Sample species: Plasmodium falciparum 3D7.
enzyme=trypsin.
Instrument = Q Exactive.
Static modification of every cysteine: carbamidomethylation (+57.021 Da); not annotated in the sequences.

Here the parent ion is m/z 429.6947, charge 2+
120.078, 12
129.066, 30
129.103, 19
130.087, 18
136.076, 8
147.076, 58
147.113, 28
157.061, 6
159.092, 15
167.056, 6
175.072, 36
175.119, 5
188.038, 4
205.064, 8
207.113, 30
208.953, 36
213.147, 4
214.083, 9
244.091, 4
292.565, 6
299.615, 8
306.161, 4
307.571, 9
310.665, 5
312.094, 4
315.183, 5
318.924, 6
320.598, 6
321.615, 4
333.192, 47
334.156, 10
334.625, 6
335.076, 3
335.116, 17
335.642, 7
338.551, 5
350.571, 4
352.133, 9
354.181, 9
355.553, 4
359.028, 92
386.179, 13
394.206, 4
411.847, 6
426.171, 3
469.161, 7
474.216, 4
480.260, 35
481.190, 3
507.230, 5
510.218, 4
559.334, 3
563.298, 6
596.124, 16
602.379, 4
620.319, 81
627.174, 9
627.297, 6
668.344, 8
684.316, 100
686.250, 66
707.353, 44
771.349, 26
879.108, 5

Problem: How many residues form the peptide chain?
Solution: It contains 7 residues.

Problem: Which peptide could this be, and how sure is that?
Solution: SSGM[Oxidation]FWK (confidence 99%)

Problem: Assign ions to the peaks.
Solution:
- 684.316: y5
- 620.319: y5-CH4SO
- 147.076: a2
- 333.192: y2
- 707.353: y6-CH4SO
- 175.072: b2
- 480.260: y3
- 147.113: y1
- 771.349: y6
- 129.103: y1-H2O
- 130.087: y1-NH3
- 159.092: W immonium
- 386.179: y6++
- 120.078: F immonium
- 214.083: b3-H2O
- 354.181: y6-CH4SO++
- 352.133: int GM[Oxidation]F
- 627.297: y4
- 563.298: y4-CH4SO
- 157.061: b2-H2O
- 315.183: y2-H2O
- 481.190: int M[Oxidation]FW

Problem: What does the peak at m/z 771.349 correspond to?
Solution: m/z 771.349 is identified as y6, representing the last 6 residues (SGMFWK), charge 1+.

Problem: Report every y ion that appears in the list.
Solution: y1, y2, y3, y4, y5 and y6.

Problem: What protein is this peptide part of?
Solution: UDP-galactose transporter, putative (PF3D7_1113300, Q8IIM9), residues 7 to 13.

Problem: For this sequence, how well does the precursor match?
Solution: Against the calculated m/z of 429.6944, the error is +0.8 ppm.